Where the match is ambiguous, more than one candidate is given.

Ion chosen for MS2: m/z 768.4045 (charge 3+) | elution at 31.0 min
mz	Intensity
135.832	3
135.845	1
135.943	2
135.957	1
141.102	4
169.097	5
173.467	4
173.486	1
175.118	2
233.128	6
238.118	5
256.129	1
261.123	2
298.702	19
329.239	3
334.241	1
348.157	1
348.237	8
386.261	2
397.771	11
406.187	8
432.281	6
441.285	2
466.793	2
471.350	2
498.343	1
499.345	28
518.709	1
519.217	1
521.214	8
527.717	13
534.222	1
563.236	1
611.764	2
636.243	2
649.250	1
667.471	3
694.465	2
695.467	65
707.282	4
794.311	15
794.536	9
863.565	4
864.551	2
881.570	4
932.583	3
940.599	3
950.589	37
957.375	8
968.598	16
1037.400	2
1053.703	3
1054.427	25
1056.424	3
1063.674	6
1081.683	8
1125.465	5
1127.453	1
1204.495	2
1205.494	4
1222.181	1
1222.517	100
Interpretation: [TMT6plex]-VGLPVVSSIPAPYSADDC[Carbamidomethyl]AR
Confidence in the match: confident, 99%
Other possibilities: none close
Chemical formula: C98[13C]4H164N25[15N]O32S
Annotation: {"int(PA-CO)": 141.102, "int(PA)": 169.097, "y1": 175.118, "int(PY-CO)": 233.128, "int(PY)": 261.123, "b1": 329.239, "int(PYS)": 348.157, "b2": 386.261, "y3": 406.187, "a3": 471.350, "b3": 499.345, "y9-H2O 2+": 518.709, "y4": 521.214, "y9 2+": 527.717, "int(PYSAD)": 534.222, "y10 2+": 563.236, "y11 2+": 611.764, "y5": 636.243, "int(PYSADD)": 649.250, "a5": 667.471, "b5": 695.467, "y6": 707.282, "y7": 794.311, "b6": 794.536, "b7": 881.570, "a8": 940.599, "b8-H2O": 950.589, "y8": 957.375, "b8": 968.598, "y9-NH3": 1037.400, "y9": 1054.427, "b9-H2O": 1063.674, "b9": 1081.683, "y10": 1125.465, "y11-NH3": 1205.494, "y11": 1222.517}

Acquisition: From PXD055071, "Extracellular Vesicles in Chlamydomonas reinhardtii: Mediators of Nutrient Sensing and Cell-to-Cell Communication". Sample source (organism): Chlamydomonas reinhardtii. Experimental condition: material: extracellular vesicles from culture medium. Proteolytic enzyme: trypsin. Peptides were fragmented with HCD and the spectra were recorded on Orbitrap Fusion.